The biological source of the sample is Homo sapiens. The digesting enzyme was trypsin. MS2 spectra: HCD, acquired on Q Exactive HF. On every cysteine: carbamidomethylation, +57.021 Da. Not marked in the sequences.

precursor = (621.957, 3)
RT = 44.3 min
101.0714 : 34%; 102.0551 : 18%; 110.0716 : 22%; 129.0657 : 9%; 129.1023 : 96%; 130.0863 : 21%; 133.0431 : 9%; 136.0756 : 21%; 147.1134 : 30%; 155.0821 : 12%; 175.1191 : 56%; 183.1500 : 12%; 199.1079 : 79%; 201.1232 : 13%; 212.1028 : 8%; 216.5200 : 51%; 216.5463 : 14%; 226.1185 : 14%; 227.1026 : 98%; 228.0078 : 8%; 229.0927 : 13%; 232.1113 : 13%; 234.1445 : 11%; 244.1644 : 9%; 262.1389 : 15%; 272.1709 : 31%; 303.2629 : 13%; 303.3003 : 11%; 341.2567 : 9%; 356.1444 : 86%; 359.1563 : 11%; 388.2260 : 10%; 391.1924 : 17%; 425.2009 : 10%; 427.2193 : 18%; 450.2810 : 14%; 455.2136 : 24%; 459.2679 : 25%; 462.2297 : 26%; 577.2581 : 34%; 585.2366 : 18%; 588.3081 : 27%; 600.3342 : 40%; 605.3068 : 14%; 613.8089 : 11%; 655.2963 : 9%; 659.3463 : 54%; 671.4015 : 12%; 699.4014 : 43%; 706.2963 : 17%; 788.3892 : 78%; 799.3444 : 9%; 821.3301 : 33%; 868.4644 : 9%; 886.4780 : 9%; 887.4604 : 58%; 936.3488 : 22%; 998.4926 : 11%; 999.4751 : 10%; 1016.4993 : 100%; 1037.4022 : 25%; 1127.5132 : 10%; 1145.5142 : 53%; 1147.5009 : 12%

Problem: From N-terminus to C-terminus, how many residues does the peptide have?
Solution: The peptide is 17 residues long.

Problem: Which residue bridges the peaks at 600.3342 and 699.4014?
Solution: Peak-to-peak difference 99.0672; matches valine (V), residue mass 99.0684.

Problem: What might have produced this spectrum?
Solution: KIVDSGVQTDDEDATDR
Estimated probability: 99%

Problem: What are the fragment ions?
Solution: 175.1191 -> y1 +R, 391.1924 -> y3 +TD, 462.2297 -> y4 +A, 577.2581 -> y5 +D, 706.2963 -> y6 +E, 821.3301 -> y7 +D, 936.3488 -> y8 +D, 1037.4022 -> y9 +T, 341.2567 -> b3 +KIV, 600.3342 -> b6 +DSG, 699.4014 -> b7 +V, 101.0714 -> immonium Q, 102.0551 -> immonium E

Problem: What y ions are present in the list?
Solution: y1, y3, y4, y5, y6, y7, y8 and y9.